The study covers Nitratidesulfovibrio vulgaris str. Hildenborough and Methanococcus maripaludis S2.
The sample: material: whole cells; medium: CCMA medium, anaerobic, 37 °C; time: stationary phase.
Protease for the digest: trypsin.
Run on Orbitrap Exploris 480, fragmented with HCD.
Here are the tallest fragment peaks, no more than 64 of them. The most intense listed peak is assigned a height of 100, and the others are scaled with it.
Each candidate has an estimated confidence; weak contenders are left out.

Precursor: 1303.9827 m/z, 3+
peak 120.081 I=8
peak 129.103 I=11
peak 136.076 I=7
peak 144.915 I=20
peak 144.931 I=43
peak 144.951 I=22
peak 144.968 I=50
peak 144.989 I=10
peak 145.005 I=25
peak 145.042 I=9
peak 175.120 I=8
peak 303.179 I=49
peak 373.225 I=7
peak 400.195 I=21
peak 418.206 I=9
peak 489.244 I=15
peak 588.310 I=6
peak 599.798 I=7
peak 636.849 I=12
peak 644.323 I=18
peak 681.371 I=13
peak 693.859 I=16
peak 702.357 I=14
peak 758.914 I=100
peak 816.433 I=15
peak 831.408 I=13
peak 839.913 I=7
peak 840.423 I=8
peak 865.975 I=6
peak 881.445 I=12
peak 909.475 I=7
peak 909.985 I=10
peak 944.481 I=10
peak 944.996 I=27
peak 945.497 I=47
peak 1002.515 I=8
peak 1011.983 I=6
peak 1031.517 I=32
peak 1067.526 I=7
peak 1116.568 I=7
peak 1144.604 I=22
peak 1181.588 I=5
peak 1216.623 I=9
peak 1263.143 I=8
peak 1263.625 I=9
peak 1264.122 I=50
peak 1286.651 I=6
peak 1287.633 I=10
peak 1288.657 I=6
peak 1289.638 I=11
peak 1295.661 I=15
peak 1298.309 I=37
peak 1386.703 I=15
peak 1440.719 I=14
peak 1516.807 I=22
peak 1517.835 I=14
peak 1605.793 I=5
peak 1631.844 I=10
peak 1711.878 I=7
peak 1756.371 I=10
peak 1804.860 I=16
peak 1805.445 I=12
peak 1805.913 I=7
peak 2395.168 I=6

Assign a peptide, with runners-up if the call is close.
RNEPAIAESTFAVYEVEDASVDPFKLSLENVADAGR [0.99]

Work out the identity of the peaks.
y14++ 758.914
y3 303.179
y18++ M+1 945.497
prec-NH3+++ 1298.309
y10 1031.517
y18++ 944.996
y11 1144.604
y14 1516.807
b3 400.195
b12++ 644.323
b13++ 693.859
b13 1386.703
y15++ 816.433
y5 489.244
y7 702.357
b6 681.371
y8 831.408
y12++ 636.849
b8 881.445
y17++ M+1 909.985
y15 1631.844
y9 944.481
b12 1287.633
y4 418.206
y19++ 1002.515
y1 175.120
F immonium 120.081
int. PFK 373.225
b11-H2O++ 599.798
y17++ 909.475
Y immonium 136.076
y21++ 1116.568
b15++ 839.913
y6 588.310

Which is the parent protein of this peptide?
Anaerobic glycerol-3-phosphate dehydrogenase, A subunit, putative (DVU_1940, Q72AQ2, Nitratidesulfovibrio vulgaris), residues 122 to 157.